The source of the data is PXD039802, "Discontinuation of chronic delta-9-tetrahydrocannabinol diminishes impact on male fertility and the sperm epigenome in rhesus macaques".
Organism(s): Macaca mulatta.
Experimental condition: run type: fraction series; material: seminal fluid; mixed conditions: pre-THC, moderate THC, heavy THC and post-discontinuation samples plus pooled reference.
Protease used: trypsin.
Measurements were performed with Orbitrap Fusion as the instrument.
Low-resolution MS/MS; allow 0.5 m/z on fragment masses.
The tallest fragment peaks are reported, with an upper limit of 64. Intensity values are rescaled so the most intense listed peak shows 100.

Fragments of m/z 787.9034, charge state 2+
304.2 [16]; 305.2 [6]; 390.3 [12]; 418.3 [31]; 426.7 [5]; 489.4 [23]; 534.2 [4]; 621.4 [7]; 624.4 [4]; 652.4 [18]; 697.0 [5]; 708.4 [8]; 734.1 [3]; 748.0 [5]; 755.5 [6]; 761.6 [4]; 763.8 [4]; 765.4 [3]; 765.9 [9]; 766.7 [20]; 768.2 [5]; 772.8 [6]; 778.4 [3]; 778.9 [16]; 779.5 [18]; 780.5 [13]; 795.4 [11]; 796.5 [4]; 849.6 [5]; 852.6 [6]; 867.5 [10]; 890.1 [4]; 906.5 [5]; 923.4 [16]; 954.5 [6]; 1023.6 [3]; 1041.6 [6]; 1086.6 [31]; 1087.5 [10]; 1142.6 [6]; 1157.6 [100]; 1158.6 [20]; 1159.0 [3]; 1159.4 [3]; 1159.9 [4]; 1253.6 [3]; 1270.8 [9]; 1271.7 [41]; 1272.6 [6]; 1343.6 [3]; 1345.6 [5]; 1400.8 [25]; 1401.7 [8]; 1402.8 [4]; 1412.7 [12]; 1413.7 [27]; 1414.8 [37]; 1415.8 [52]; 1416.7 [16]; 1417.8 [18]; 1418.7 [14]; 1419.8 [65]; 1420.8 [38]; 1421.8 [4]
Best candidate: (+304.21)-IAYQSSSTEER (confident, 99%)
Molecular formula: C60[13C]7H108N16[15N]2O25
Theoretical neutral mass: 1573.7909 Da
Precursor error: +0.9 ppm
Matched intensity: 52%
Order not fixed by the main ion series: none
Peak annotations: {"1157.6": "y(10)", "1271.7": "b(9)", "1086.6": "y(9)", "418.3": "b(1)", "1400.8": "b(10)", "489.4": "b(2)", "1158.6": "y(10) 13C", "652.4": "b(3)", "778.9": "prec-H2O(2+)", "923.4": "y(8)", "304.2": "y(2)", "780.5": "b(4)", "390.3": "a(1)", "795.4": "y(7)", "867.5": "b(5)", "1087.5": "y(9) 13C", "708.4": "y(6)", "1401.7": "b(10) 13C", "621.4": "y(5)", "954.5": "b(6)", "1142.6": "b(8)", "1272.6": "b(9) 13C", "1041.6": "b(7)", "849.6": "b(5)-H2O", "624.4": "a(3)", "534.2": "y(4)", "796.5": "y(7) 13C", "1253.6": "b(9)-H2O", "778.4": "y(7)-NH3", "1023.6": "b(7)-H2O"}